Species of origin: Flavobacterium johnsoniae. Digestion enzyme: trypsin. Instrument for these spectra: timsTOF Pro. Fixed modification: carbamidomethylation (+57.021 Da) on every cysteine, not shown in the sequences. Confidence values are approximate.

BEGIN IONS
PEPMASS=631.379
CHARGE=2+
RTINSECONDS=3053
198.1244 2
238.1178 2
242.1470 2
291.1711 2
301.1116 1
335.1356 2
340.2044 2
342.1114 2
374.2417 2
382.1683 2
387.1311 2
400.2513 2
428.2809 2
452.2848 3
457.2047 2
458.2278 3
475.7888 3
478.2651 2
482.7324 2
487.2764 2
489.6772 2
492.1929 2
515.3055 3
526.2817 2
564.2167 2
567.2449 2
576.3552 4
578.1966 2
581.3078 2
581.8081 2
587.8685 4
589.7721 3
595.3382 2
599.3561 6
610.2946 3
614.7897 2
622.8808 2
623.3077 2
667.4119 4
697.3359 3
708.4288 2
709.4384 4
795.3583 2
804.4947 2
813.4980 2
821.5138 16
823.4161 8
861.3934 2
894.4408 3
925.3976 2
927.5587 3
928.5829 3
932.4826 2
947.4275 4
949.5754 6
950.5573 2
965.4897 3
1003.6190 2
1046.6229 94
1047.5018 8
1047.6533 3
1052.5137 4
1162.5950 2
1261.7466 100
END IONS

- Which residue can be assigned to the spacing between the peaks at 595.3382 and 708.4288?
  Observed difference: 113.0906. Matching residue: leucine or isoleucine (L/I). Residue mass: 113.0841.

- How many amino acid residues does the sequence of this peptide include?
  11 residues.

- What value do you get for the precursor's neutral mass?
  M = (m/z − 1.00728) × 2 = 1260.743 Da.

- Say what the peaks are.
  b2-H2O 198.1244 | int. IIF 374.2417 | int. PQII 452.2848 | y9-NH3++ 515.3055 | y10++ 587.8685 | y5 595.3382 | int. PQIIF 599.3561 | b6 667.4119 | y6 708.4288 | y7-NH3 804.4947 | y7 821.5138 | b8 927.5587 | y8 949.5754 | y9 1046.6229 | prec 1261.7466

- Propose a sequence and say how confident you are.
  SKPQIIFITSK
ID confidence: confident

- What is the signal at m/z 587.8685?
  The peak at m/z 587.8685 is the ion y10++, which here means the last 10 residues (KPQIIFITSK), charge 2+.

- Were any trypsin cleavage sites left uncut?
  None were missed.

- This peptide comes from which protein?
  DNA-binding response regulator (BKM63_14850, A0A1J7BT61), residues 72 to 82; number of other genes with the same peptide: 1.